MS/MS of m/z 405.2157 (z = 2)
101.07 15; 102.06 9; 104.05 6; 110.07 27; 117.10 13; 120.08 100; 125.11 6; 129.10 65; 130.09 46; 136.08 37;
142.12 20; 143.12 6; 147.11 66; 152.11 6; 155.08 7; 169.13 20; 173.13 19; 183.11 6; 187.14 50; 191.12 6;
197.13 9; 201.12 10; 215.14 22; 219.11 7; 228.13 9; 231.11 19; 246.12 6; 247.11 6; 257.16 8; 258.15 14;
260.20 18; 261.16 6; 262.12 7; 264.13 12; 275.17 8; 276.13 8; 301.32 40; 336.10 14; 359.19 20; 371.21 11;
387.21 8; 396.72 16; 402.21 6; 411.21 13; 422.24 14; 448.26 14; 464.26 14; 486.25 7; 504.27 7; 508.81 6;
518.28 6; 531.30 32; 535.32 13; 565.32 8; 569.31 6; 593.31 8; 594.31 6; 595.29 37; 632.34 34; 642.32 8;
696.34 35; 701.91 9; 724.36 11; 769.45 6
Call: LTM[Oxidation]GMLK
Estimated confidence: 70%
Could also be: LTMGM[Oxidation]LK (confidence 30%)
Localization is not certain.
Source protein: SRC kinase signaling inhibitor 1 (Srcin1, Q9QWI6); Residues: 286-292; Organism: Mus musculus; Neutral mass: 808.417 Da
Explained peaks (top candidate): 147.11 y1; 260.20 y2; 448.26 y4; 595.29 y5; 696.34 y6; 215.14 b2; 129.10 y1-H2O; 130.09 y1-NH3; 531.30 y5-CH4SO; 632.34 y6-CH4SO; 197.13 b2-H2O; 187.14 a2; 336.10 int(M[Oxidation]GM); 104.05 Imm-M

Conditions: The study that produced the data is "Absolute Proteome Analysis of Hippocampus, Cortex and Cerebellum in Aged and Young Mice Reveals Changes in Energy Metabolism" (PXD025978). This one is from Mus musculus. The protease here was trypsin. Data were collected with HCD fragmentation on Q Exactive HF.